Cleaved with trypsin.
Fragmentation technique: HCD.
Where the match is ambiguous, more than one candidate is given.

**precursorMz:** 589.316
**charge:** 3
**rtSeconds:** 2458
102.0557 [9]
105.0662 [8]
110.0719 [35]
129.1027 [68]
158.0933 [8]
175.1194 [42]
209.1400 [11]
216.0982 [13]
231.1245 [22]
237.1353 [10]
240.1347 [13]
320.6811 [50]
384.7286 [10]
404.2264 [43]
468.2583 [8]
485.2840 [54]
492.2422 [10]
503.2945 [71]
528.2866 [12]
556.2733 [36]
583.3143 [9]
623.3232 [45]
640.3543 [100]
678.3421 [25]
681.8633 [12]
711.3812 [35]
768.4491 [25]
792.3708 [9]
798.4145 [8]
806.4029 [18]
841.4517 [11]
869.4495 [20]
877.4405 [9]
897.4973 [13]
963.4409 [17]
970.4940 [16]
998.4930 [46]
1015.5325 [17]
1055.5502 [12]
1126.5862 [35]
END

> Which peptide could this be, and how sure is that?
{"RLSQPESAEKHVTQR": "99%"}

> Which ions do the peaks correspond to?
y(5) = 640.3543; y(4) = 503.2945; b(4) = 485.2840; y(5)++ = 320.6811; b(9) = 998.4930; y(5)-NH3 = 623.3232; y(3) = 404.2264; y(1) = 175.1194; b(6) = 711.3812; imm(H) = 110.0719; b(10) = 1126.5862; y(6) = 768.4491; b(8) = 869.4495; a(9) = 970.4940; internal-SQ = 216.0982; y(7) = 897.4973; y(9)++ = 528.2866; b(12)++ = 681.8633; a(8) = 841.4517; internal-HV-CO = 209.1400; internal-HV = 237.1353; y(6)++ = 384.7286; prec-H2O+++ = 583.3143; imm(E) = 102.0557; b(7) = 798.4145; y(1)-NH3 = 158.0933; b(4)-NH3 = 468.2583

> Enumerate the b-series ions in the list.
b4, b6, b7, b8, b9, b10 and b12.

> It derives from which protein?
Apoptotic chromatin condensation inducer in the nucleus (ACIN1, Q9UKV3), residues 708 to 722.

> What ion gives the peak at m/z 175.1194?
The ion y(1) gives the peak at m/z 175.1194; it corresponds to the last residue (R), charge 1+.

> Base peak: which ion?
The ion y(5) gives the peak at m/z 640.3543; it corresponds to the last 5 residues (HVTQR), charge 1+.